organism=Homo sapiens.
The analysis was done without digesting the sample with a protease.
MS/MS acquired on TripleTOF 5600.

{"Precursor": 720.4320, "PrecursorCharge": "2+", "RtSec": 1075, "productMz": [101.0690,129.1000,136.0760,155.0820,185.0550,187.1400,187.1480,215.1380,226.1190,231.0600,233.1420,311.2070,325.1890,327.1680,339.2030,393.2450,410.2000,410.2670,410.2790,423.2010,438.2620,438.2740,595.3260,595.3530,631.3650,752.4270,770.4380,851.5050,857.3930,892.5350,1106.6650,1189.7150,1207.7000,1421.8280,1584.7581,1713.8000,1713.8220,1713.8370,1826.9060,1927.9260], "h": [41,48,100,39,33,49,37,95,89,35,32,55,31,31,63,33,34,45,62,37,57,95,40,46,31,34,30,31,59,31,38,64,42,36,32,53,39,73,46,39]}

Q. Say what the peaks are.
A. 155.08 is b2, 226.12 is b3, 339.20 is b4, 438.27 is b5, 892.54 is b9, 1106.67 is b11, 1207.70 is b12, 215.14 is y2-H2O, 438.26 is b9-NH3 2+, 1189.72 is b12-H2O, 595.35 is b12-H2O 2+, 311.21 is a4, 410.28 is a5, 327.17 is internal-PTQ, 101.07 is imm(Q)

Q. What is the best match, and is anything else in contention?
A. GPALVKPTQTLTLT
Conf.: high

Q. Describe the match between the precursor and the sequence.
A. The calculated value is m/z 720.4270, and the resulting error is +6.9 ppm.

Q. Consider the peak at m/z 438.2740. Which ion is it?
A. That's b5 at m/z 438.2740, in other words the first 5 residues (GPALV), charge 1+.

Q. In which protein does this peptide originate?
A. Immunoglobulin heavy variable 2-70D (IGHV2-70D, A0A0C4DH43), residues 27 to 40 (not unique: other genes encoding it, 1).

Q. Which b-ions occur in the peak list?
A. b2, b3, b4, b5, b9, b11 and b12.